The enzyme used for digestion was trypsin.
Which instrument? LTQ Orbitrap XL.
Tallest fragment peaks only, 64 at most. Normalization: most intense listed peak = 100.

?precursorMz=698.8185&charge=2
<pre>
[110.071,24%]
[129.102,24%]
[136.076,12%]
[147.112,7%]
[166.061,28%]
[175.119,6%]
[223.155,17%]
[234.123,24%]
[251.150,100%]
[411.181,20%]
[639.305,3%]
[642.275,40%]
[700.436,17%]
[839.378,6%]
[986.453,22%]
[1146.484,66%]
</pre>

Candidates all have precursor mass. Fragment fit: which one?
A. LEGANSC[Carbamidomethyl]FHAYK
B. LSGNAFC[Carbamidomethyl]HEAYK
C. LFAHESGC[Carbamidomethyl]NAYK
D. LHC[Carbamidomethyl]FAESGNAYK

Answer: D (LHC[Carbamidomethyl]FAESGNAYK). Matched b and y ions by option: 2 for A, 2 for B, 2 for C and 8 for D.

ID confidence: 99%
Fragment annotation: 110.071 -> imm H; 129.102 -> y1-H2O; 136.076 -> imm Y; 147.112 -> y1; 223.155 -> a2; 251.150 -> b2; 411.181 -> b3; 639.305 -> y6; 642.275 -> y11++; 839.378 -> y8; 986.453 -> y9; 1146.484 -> y10